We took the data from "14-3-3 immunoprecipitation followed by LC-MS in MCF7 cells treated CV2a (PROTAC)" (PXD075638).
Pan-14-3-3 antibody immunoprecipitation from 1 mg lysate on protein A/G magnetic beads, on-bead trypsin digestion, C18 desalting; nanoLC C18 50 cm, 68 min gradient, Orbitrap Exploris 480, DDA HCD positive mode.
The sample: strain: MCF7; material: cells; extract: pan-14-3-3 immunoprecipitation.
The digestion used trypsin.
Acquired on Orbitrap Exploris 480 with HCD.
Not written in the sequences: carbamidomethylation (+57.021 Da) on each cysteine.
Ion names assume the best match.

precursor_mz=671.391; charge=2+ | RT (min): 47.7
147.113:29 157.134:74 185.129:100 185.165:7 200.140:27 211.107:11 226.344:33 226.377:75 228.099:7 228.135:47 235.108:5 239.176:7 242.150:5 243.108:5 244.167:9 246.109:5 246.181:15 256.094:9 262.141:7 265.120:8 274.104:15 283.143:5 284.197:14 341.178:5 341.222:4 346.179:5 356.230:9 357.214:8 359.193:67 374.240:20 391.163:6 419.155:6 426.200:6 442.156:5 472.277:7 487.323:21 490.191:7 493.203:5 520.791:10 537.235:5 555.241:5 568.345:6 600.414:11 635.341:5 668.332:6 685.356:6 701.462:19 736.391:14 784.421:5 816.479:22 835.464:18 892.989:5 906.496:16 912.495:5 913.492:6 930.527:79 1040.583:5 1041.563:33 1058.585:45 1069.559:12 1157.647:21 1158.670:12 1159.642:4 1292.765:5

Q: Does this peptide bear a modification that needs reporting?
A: Nope.

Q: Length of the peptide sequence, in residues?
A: 12 residues long.

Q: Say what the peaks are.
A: 185.13 -> b2, 930.53 -> y8, 157.13 -> a2, 228.14 -> internal-VQ, 1058.59 -> y9, 1041.56 -> y9-17, 147.11 -> y1, 200.14 -> internal-VQ-28, 816.48 -> y7, 487.32 -> y4, 1157.65 -> y10, 374.24 -> y3, 701.46 -> y6, 246.18 -> y2, 284.20 -> b3, 600.41 -> y5, 520.79 -> y9-18^2, 356.23 -> y3-18, 357.21 -> y3-17, 913.49 -> y8-17, 1040.58 -> y9-18, 243.11 -> internal-QN, 242.15 -> internal-LQ

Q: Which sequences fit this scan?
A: ALVQNDTLLQVK (prob. 99%)

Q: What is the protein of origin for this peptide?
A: Histone H1.10 (H1-10, Q92522), residues 95 to 106.